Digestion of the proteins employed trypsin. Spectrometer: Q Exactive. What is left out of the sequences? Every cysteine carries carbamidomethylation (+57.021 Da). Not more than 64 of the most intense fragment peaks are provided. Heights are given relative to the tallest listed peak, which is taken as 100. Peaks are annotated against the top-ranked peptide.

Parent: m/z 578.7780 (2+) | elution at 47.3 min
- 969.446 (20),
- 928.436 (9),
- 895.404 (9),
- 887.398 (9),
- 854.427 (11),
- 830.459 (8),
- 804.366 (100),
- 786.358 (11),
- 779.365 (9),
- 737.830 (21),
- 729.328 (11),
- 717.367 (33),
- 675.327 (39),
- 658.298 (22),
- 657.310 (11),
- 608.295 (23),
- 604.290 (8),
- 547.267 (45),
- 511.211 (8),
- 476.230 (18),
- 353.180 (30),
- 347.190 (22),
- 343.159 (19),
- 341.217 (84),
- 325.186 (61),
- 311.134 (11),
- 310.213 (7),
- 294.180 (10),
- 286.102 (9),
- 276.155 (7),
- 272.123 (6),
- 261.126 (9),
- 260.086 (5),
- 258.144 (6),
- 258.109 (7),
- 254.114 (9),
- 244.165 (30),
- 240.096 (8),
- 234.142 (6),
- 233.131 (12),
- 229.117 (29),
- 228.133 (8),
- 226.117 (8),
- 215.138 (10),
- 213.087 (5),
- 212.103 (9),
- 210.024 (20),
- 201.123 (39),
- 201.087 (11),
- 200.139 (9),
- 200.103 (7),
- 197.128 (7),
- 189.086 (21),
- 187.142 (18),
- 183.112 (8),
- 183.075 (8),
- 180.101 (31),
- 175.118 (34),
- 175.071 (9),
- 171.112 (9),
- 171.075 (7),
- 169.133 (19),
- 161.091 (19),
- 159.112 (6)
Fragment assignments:
- 804.366: y7
- 325.186: a4
- 547.267: y5
- 675.327: y6
- 353.180: b4
- 347.190: y3
- 658.298: y6-NH3
- 476.230: y4
- 786.358: y7-H2O
- 657.310: y6-H2O
- 254.114: b3
- 226.117: a3
- 183.075: b2
- 276.155: y2
- 258.144: y2-H2O
- 272.123: int AEA
Putative IDs:
- [Gln->pyro-Glu]-QAAVEQAEAEK: 0.99
Molecular formula: C48H77N13O20
Precursor error: +0.6 ppm
Share of listed intensity explained: 36%
Backbone bonds with an ion: 8 of 10
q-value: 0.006
Neutral mass: 1155.541 Da
Stretches of unproven order: Q1-A2, E10-K11